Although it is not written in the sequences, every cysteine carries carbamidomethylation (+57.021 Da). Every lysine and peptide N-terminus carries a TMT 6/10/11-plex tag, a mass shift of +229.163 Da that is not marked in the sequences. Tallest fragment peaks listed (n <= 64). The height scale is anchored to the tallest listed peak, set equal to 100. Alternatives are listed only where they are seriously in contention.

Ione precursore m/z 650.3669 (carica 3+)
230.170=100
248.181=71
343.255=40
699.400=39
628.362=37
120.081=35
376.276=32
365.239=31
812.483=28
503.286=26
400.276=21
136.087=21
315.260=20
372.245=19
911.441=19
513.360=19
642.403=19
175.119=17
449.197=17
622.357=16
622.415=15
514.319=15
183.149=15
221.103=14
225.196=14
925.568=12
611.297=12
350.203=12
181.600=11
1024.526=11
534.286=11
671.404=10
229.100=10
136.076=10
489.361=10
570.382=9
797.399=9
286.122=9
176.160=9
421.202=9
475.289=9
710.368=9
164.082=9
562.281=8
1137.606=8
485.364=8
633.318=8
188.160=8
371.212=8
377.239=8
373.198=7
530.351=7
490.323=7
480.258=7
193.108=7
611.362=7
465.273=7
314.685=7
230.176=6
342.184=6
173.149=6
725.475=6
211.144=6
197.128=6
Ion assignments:
  175.119 y1
  480.258 y4
  611.297 y5
  710.368 y6
  797.399 y7
  911.441 y8
  1024.526 y9
  1137.606 y10
  343.255 b1
  400.276 b2
  514.319 b3
  628.362 b4
  699.400 b5
  812.483 b6
  925.568 b7
  315.260 a1
  671.404 a5
  120.081 F immonium
  230.170 intact tag
ID: LGNNALLLNSVMSAFR
Estimated probability: 0.99
Not ruled out: n/a
PTMs: only the fixed ones; Calculated monoisotopic mass: 1948.0767 Da; Error: +1.1 ppm; Share of listed intensity explained: 44%; Observed mass: 1948.079 Da; Stretches of unproven order: S13-F15

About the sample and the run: The sample was taken from Rattus norvegicus. Recorded for this sample: material: whole brain. The proteins were cleaved with trypsin. These are HCD spectra acquired on Orbitrap Fusion.